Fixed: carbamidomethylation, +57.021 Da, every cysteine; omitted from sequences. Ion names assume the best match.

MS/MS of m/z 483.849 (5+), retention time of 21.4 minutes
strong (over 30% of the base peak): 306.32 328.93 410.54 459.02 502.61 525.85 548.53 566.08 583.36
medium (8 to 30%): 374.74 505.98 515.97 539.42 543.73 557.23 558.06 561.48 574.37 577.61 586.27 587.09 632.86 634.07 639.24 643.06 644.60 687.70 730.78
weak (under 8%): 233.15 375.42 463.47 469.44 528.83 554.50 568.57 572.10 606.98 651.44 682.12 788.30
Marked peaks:
ion	m/z
y8 2+	410.54
y9 2+ +P	459.02
y11 2+ +QS	566.08
b8 2+	469.44
b10 2+ +FS	586.27
b11 2+ +L	643.06
b18 3+	644.60
y7-NH3	639.24
y7 2+ or y3	328.93
Peptide matches:
1. LDSQKHIDFSLQSPYGGGRPGR | 90%
Modified residues: none
Monoisotopic mass: 2414.2091 Da
Intensity explained: 39%
Bonds covered: 6 of 21
Species: Caenorhabditis elegans

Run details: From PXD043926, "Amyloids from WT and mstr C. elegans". The sample comes from Caenorhabditis elegans. Sample conditions: strain: N2; genotype: wild type; material: whole worms; time: young adult; extract: amyloid enrichment (water-recovered, NaCl-precipitated insoluble fraction). Enzyme used for proteolysis: trypsin. Acquisition: HCD on Orbitrap Fusion Lumos. Expect fragment mass errors of up to 0.5 m/z.